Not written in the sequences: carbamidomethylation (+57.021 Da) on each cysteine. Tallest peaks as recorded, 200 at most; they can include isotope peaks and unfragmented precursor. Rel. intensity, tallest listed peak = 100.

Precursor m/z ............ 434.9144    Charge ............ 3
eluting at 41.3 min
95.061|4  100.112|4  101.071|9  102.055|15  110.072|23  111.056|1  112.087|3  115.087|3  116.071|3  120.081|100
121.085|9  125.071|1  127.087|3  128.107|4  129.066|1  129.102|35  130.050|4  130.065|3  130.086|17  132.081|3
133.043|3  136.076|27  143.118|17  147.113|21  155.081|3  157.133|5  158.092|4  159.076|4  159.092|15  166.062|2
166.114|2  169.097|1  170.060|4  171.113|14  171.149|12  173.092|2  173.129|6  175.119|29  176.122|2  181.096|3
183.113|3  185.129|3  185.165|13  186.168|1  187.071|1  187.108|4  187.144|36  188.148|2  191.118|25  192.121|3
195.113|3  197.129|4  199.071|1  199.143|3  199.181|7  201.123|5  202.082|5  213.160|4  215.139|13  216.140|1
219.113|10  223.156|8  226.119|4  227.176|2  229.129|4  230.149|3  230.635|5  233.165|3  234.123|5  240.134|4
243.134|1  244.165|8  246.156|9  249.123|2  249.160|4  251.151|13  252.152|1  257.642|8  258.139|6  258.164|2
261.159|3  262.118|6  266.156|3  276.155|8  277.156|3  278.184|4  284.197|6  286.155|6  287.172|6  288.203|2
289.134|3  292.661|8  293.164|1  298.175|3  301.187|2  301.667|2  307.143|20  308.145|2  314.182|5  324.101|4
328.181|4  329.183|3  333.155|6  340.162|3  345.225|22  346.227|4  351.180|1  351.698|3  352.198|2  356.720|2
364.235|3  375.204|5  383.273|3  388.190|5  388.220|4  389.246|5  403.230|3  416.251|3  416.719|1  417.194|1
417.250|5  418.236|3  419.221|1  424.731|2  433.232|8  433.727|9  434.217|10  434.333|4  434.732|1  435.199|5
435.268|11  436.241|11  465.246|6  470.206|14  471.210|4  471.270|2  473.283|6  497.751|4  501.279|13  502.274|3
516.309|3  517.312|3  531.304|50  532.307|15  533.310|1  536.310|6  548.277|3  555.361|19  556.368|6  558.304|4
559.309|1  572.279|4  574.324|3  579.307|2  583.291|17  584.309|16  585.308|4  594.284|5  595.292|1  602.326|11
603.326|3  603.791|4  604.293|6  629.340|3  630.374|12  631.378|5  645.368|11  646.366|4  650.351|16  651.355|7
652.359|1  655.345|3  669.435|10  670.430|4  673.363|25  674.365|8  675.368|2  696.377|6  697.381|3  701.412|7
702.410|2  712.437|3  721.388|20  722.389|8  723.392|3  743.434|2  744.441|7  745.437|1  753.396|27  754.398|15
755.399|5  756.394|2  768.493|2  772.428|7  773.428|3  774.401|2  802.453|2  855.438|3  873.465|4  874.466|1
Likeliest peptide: RSSGLTAVWVAR (confidence 0.99)
Monoisotopic mass: 1301.7204 Da; Bond coverage: 8 of 11; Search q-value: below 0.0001; Neutral mass: 1301.721 Da
Peaks accounted for:
175.119: y1
246.156: y2
345.225: y3
531.304: y4
266.156: y4 2+
630.374: y5
701.412: y6
802.453: y7
388.190: b4
501.279: b5
602.326: b6
301.667: b6 2+
673.363: b7
772.428: b8
158.092: y1-NH3
229.129: y2-NH3
257.642: y4-NH3 2+
584.309: b6-H2O
292.661: b6-H2O 2+
328.181: b7-H2O 2+
473.283: a5
645.368: a7
744.441: a8
112.087: imm R-NH3
159.092: imm W
176.122: y1 isotope
293.164: b6-H2O 2+ isotope
346.227: y3 isotope
532.307: y4 isotope
533.310: y4 2nd isotope
585.308: b6-H2O isotope
603.326: b6 isotope
631.378: y5 isotope
646.366: a7 isotope
674.365: b7 isotope
675.368: b7 2nd isotope
702.410: y6 isotope
773.428: b8 isotope
Probably co-isolated: IGILYCK/2 at m/z 433.74, with y1 147.113, b2 171.113, b3 284.197, y2 307.143, y3 470.206, y4 583.291, y5 696.377, y6 753.396

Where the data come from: Species in the dataset: Homo sapiens and Mus musculus. Sample conditions: strain: hiPSC-derived induced neurons; material: induced neurons; time: 3 weeks; extract: postsynaptic density fraction. Peptides were generated by digestion with trypsin. Precursors were fragmented using HCD; instrument: Q Exactive.